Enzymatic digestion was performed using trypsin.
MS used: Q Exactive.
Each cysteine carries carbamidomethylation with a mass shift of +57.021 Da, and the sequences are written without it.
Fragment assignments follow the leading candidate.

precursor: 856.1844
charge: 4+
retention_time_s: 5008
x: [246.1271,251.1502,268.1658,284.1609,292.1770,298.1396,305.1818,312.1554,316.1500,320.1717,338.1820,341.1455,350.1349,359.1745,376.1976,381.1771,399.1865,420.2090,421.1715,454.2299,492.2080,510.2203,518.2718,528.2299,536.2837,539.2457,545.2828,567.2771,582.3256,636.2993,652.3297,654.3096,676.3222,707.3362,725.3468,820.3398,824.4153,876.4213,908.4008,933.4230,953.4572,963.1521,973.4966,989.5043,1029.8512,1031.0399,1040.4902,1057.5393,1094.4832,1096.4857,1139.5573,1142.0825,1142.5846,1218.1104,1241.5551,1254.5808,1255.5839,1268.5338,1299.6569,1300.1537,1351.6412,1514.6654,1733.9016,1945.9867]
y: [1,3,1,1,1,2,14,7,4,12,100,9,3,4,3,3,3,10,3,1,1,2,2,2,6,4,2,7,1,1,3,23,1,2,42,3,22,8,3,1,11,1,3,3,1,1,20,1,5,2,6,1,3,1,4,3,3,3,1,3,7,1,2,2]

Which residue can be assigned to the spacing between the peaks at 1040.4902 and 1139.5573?
The step is 99.0671; valine (V) has residue mass 99.0684 and matches it.

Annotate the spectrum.
338.18  b3
725.35  y7
654.31  y6
824.42  y8
1040.49  y10
305.18  y3
320.17  b3-H2O
953.46  y9
420.21  y4
341.15  int PQD
876.42  b8
1351.64  y13
567.28  y5
312.16  int PDV
1139.56  y11
536.28  b5
316.15  int VSE
539.25  int PTPQD
350.13  int SFD
652.33  int PTPQDL
1255.58  y12 13C
1254.58  y12
989.50  b9
421.17  int ASFD
1142.58  b20++ 13C
1300.15  b23++ 13C
251.15  int HL
399.19  int PDVS
528.23  int PDVSE
298.14  int VSE-H2O
707.34  y7-H2O
518.27  b5-H2O
454.23  int PQDL
1142.08  b20++
1299.66  b23++
636.30  y6-H2O
676.32  y13++
582.33  int PQDLK

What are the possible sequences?
* SHLPTPQDLKEELRPESLPDVSEVASFDASK, 0.99